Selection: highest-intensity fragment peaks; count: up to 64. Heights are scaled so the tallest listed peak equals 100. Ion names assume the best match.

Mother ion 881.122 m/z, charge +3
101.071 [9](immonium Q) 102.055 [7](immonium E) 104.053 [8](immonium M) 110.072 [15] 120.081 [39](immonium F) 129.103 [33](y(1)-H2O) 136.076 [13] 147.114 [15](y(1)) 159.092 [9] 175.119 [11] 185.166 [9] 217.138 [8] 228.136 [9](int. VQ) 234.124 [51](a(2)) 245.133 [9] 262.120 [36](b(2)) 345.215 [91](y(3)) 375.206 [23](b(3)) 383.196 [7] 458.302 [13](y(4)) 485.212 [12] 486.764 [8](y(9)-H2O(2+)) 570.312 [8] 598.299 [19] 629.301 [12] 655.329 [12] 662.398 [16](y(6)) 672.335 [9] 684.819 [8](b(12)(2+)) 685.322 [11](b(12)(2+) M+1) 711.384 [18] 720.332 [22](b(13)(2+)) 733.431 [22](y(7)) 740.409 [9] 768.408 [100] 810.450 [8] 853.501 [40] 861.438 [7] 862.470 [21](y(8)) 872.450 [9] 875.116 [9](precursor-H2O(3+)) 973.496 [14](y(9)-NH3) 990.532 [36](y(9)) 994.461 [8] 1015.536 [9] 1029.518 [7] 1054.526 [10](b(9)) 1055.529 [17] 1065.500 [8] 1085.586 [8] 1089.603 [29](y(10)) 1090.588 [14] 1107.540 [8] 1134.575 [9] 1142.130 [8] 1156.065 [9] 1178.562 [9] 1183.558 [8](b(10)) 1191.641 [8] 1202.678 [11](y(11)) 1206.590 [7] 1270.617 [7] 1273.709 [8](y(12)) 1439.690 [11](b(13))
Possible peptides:
1) NFIDFMKSAEGQALVQEAGFIPTK (prob. 99%)
Modifications: none
Elemental formula: C120H185N29O36S
Intensity explained: 55%
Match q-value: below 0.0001
Source protein: Phosphate-binding protein (pstS, Q728X5)
Residues: 247-270
Organism: Nitratidesulfovibrio vulgaris
Stretches of unproven order: N1-F2, D4-A9, G11-Q12, G19-F20, P22-T23

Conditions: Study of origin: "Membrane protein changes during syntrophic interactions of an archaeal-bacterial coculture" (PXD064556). Species in the dataset: Nitratidesulfovibrio vulgaris str. Hildenborough and Methanococcus maripaludis S2. Experimental condition: material: whole cells; medium: CCMA medium, anaerobic, 37 °C; time: stationary phase. Protein cleavage by trypsin. Fragmentation: HCD; instrument: Orbitrap Exploris 480.